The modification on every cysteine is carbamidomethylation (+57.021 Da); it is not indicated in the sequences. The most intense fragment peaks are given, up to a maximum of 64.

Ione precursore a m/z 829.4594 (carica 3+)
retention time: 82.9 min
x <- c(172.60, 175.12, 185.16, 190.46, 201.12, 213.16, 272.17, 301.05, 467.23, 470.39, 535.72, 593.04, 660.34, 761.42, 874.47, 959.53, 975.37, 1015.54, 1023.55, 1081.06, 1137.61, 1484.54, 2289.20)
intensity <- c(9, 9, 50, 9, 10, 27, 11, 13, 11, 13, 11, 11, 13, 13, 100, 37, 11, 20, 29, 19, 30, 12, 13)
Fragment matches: y1 (175.12), y2 (272.17), y13^2 (761.42), y15^2 (874.47), y17^2 (959.53), y18^2 (1023.55), y19^2 (1081.06), y20^2 (1137.61), b2 (213.16), a2 (185.16)
Best hit: LVLDQGLPEETLLNVNVPNRPR (very likely, 90%)
Modifications: none
Chemical formula: C109H184N32O34
Theoretical neutral mass: 2485.3653 Da
Mass error: -3.6 ppm
Matched intensity: 68%
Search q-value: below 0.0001
Organism: Nitrospira moscoviensis

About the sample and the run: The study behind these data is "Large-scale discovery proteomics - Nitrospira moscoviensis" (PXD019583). The sample under study is from Nitrospira moscoviensis. Conditions of this sample: run type: fraction series; strain: M-1; genome: NZ_CP011801.1; material: cells; medium: NOB mineral salts medium with nitrite; setting: membrane bioreactor, steady state; extract: soluble protein fraction, high pH reversed-phase fractionated; fraction: high pH fraction 8. enzyme=trypsin. The measurements were made on Q Exactive.